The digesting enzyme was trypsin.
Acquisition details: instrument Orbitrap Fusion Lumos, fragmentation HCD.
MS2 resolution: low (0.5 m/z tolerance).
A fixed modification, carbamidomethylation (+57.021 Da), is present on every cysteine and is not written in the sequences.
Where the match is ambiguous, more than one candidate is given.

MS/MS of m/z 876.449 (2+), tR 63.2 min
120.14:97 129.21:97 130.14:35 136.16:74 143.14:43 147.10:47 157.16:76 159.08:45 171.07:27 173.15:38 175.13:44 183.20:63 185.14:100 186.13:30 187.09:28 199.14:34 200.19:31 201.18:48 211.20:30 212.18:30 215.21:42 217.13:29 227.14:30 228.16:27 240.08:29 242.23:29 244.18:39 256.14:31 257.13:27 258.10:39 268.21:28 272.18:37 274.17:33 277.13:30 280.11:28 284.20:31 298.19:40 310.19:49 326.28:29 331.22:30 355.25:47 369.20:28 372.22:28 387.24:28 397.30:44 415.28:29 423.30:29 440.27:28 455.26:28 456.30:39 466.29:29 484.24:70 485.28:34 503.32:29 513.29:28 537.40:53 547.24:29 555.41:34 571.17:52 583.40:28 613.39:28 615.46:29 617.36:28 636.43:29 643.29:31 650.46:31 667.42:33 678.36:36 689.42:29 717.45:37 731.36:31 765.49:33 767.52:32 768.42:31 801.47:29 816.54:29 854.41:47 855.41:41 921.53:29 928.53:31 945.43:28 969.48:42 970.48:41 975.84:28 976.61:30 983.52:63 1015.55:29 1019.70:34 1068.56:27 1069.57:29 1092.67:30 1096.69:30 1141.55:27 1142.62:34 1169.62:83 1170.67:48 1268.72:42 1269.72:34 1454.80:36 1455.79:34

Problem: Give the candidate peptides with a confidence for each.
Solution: SPIGEVTVDSMVNLYK (firm, 99%)

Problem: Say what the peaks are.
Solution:
* 147.10 = y_1+
* 310.19 = y_2+
* 423.30 = y_3+
* 537.40 = y_4+
* 636.43 = y_5+
* 767.52 = y_6+
* 854.41 = y_7+
* 969.48 = y_8+
* 1068.56 = y_9+
* 1169.62 = y_10+
* 1268.72 = y_11+
* 1454.80 = y_13+
* 185.14 = b_2+
* 298.19 = b_3+
* 355.25 = b_4+
* 484.24 = b_5+
* 583.40 = b_6+
* 280.11 = b_3-H2O+
* 466.29 = b_5-H2O+
* 157.16 = a_2+
* 136.16 = imm Y
* 1170.67 = y_10+ M+1
* 1269.72 = y_11+ M+1
* 1455.79 = y_13+ M+1

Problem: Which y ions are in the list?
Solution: y1, y2, y3, y4, y5, y6, y7, y8, y9, y10, y11 and y13.

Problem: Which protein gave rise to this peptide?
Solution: Uncharacterized protein (A0A913YU08), residues 100 to 115; it is shared, with other genes numbering 1.